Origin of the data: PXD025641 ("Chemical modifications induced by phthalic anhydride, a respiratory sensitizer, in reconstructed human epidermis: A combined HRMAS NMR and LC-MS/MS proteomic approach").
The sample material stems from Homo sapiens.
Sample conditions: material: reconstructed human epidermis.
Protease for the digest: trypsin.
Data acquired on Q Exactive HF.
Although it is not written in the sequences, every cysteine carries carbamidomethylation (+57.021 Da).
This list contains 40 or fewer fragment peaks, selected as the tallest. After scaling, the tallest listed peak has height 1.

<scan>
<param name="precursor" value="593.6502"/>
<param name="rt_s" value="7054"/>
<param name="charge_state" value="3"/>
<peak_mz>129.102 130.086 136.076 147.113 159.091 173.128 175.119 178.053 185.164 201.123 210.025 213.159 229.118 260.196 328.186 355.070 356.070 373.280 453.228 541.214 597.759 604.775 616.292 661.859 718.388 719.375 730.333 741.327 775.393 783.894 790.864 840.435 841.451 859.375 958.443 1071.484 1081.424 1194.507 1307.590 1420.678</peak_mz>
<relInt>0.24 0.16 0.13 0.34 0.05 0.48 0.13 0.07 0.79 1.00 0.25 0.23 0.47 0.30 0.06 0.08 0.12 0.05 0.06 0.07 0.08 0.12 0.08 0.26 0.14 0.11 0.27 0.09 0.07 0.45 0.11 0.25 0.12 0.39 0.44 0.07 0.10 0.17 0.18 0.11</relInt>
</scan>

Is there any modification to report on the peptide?
The answer is no.

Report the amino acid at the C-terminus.
Lysine, symbol K.

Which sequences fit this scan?
VLEDMRQEYELIIK, 99%

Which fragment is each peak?
| m/z | ion |
|---|---|
| 129.102 | y1-H2O |
| 130.086 | y1-NH3 |
| 136.076 | immonium Y |
| 147.113 | y1 |
| 185.164 | a2 |
| 213.159 | b2 |
| 260.196 | y2 |
| 373.280 | y3 |
| 661.859 | y10^2 |
| 719.375 | y11^2 |
| 783.894 | y12^2 |
| 840.435 | y13^2 |

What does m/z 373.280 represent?
Peak m/z 373.280 -> y3: the last 3 residues (IIK), charge 1+.

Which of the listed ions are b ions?
b2.

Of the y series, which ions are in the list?
y1, y2, y3, y10, y11, y12 and y13.